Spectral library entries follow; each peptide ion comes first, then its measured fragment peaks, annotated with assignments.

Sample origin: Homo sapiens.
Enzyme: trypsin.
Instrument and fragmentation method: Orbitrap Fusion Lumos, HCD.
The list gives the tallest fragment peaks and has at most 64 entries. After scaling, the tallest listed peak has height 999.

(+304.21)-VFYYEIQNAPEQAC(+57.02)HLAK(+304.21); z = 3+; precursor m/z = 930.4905
[110.07,77][Imm-H] [136.08,134][Imm-Y] [149.46,64] [149.47,70] [149.48,84] [149.49,111] [149.50,91] [149.50,108]
[149.51,117] [149.51,114] [149.52,221] [149.52,202] [149.53,380] [149.53,341] [149.54,434] [149.54,999]
[149.55,915] [149.55,371] [149.56,396] [149.56,351] [149.57,210] [149.57,223] [149.58,100] [149.58,140]
[149.59,100] [149.59,103] [149.60,101] [149.60,67] [149.61,91] [149.62,76] [149.63,66] [178.40,76]
[178.40,238] [178.41,191] [178.42,75] [230.17,88] [305.21,112][tag ion] [355.16,103][int PEQ] [376.29,90][a1] [386.75,73][y4²⁺]
[404.28,288][b1] [451.32,272][y1] [522.36,500][y2] [551.35,219][b2] [635.44,329][y3] [679.36,255][y9²⁺] [714.42,328][b3] [714.88,86][y10²⁺]
[716.88,72] [717.38,88] [772.50,185][y4] [836.37,65] [877.48,233][b4] [925.15,93] [932.53,144][y5] [1003.57,109][y6]
[1006.52,570][b5] [1119.60,290][b6] [1247.66,159][b7] [1315.67,90] [1357.72,351][y9] [1361.71,142][b8] [1362.71,147][b8 13C] [1432.74,229][b9]
Confidence: confident, 99%

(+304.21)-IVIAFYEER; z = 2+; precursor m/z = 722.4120
[120.08,19][Imm-F] [136.08,32][Imm-Y] [158.09,26][y1-NH3] [175.12,91][y1] [178.40,42] [178.41,999] [178.41,165] [178.42,37]
[181.37,10] [197.94,11] [199.79,14] [217.64,10] [230.17,18] [272.35,10] [283.14,11] [287.13,15][y2-NH3]
[304.16,105][y2] [304.23,11] [305.21,28][tag ion] [327.93,11] [336.54,10] [390.30,37][a1] [398.17,19] [405.77,12]
[406.38,12] [418.30,72][b1] [430.55,11] [451.32,17] [473.45,11] [489.37,13][a2] [517.37,45][b2] [590.35,18]
[596.27,14][y4] [630.45,47][b3] [641.84,10] [689.41,21] [701.49,67][b4] [762.47,14] [814.37,29][y6] [848.56,53][b5]
[856.17,14] [871.52,13] [927.46,28][y7] [929.25,19] [1011.62,11][b6] [1026.52,79][y8] [1139.61,19] [1140.66,18][b7]
[1211.64,22] [1214.65,16] [1244.93,11] [1256.31,14] [1265.66,18] [1266.65,24] [1269.67,18] [1271.67,14]
[1281.68,64] [1282.68,241] [1286.69,145] [1287.69,186] [1288.70,230] [1313.69,13]
Confidence: confident, 99%